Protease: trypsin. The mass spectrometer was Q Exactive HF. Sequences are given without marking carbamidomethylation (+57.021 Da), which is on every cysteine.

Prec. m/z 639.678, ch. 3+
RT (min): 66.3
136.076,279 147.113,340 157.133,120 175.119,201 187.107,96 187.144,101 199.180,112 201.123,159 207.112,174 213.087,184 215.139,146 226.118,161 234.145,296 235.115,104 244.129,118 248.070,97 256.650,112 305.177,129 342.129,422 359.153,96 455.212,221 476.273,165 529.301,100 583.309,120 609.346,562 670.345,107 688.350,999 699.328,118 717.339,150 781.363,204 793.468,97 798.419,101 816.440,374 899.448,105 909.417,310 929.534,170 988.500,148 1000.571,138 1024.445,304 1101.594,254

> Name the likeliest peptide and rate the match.
KN(deam)DLTGSVTAIKPDELSK
P(correct): 0.95

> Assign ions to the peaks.
- 147.11: y1
- 187.11: internal SV
- 187.14: internal LT-CO
- 201.12: internal VT
- 213.09: internal PD
- 215.14: internal LT
- 226.12: b2-H2O
- 234.15: y2
- 244.13: b2
- 342.13: b3-NH3
- 359.15: b3
- 455.21: b4-NH3
- 476.27: y4
- 670.35: y6-H2O
- 688.35: y6
- 699.33: b7-H2O
- 717.34: b7
- 816.44: y7
- 899.45: b9-H2O
- 929.53: y8
- 988.50: b10
- 1000.57: y9
- 1101.59: b11

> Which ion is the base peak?
m/z 688.350 = y6; the last 6 residues (PDELSK), charge 1+.

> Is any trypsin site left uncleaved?
1, C-terminal to K1.